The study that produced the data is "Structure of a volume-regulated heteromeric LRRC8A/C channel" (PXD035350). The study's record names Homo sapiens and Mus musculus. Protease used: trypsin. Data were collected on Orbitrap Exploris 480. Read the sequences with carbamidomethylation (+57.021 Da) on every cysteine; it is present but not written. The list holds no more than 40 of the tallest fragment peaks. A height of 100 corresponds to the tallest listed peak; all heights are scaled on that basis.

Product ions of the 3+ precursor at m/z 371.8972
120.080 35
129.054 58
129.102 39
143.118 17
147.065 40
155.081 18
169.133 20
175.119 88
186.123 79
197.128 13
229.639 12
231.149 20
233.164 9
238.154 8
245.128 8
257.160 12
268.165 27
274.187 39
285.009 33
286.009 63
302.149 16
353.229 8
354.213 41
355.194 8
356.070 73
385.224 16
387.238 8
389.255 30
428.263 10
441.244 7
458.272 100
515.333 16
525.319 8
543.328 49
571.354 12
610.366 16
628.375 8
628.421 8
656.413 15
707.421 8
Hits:
1. KIFPGLSPVR | 99%
Elemental formula: C53H88N14O12
Monoisotopic mass: 1112.6706 Da
Mass error: -0.8 ppm
Cleavages seen: 7 of 9
Protein match: F-actin-uncapping protein LRRC16A (CARMIL1, Q5VZK9)
Organism: Homo sapiens
Observed mass: 1112.670 Da
Order not fixed by the main ion series: K1-F3
Ion assignments:
120.080 35 Imm-F
129.054 58 n/a
129.102 39 n/a
143.118 17 n/a
147.065 40 n/a
155.081 18 int. PG
169.133 20 int. PV-CO
175.119 88 y1
186.123 79 y3^2
197.128 13 int. PV
229.639 12 y4^2
231.149 20 n/a
233.164 9 n/a
238.154 8 n/a
245.128 8 int. FP
257.160 12 y2-NH3
268.165 27 int. PGL
274.187 39 y2
285.009 33 n/a
286.009 63 n/a
302.149 16 int. FPG
353.229 8 y3-H2O
354.213 41 y3-NH3
355.194 8 int. PGLS
356.070 73 n/a
385.224 16 n/a
387.238 8 n/a
389.255 30 b3
428.263 10 n/a
441.244 7 y4-NH3
458.272 100 y4
515.333 16 a5
525.319 8 b5-H2O
543.328 49 b5
571.354 12 y5
610.366 16 y6-H2O
628.375 8 y6
628.421 8 a6
656.413 15 b6
707.421 8 y7-H2O